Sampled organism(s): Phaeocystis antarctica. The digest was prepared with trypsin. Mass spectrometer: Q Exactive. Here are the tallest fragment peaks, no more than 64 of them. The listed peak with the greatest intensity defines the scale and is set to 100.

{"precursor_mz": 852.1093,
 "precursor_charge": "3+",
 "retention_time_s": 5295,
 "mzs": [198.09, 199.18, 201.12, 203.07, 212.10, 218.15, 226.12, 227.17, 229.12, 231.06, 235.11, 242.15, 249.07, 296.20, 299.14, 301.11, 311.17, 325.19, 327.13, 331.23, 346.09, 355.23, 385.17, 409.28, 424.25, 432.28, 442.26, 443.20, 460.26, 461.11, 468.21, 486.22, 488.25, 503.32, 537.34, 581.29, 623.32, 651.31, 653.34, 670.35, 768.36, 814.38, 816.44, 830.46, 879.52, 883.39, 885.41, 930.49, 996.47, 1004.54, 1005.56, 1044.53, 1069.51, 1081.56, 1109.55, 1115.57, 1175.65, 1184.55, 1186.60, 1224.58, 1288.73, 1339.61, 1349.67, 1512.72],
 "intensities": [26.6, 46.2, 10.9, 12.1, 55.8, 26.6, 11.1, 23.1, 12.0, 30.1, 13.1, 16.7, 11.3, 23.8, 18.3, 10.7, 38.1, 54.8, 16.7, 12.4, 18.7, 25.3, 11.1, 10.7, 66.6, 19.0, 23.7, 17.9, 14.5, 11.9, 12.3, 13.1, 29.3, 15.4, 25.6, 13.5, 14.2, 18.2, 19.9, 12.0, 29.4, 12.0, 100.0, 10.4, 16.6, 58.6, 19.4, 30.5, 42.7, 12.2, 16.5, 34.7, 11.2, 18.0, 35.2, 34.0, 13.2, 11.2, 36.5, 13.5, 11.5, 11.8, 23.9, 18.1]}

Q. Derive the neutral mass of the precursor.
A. Computed: 2553.306 Da. Method: (m/z − 1.00728) × 3.

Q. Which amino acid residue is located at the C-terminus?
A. Residue: lysine (K).

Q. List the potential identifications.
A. LIQSIPNLYYYAANNPSEATIAK
Confidence in the match: very strong, 99%

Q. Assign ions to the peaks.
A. 199.18: a2, 201.12: y2-NH3, 218.15: y2, 227.17: b2, 325.19: IPN internal, 331.23: y3, 355.23: b3, 385.17: PSEA internal, 424.25: b4-H2O, 432.28: y4, 442.26: b4, 486.22: PSEAT internal, 488.25: PNLY internal, 503.32: y5, 537.34: b5-H2O, 651.31: PNLYY internal, 814.38: PNLYYY internal, 816.44: y8, 879.52: b8, 930.49: y9, 1044.53: y10, 1115.57: y11, 1186.60: y12, 1349.67: y13, 1512.72: y14

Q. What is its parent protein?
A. CobN/magnesium chelatase domain-containing protein (PANT1444_LOCUS16358, A0A7S0F2E2), residues 12 to 34.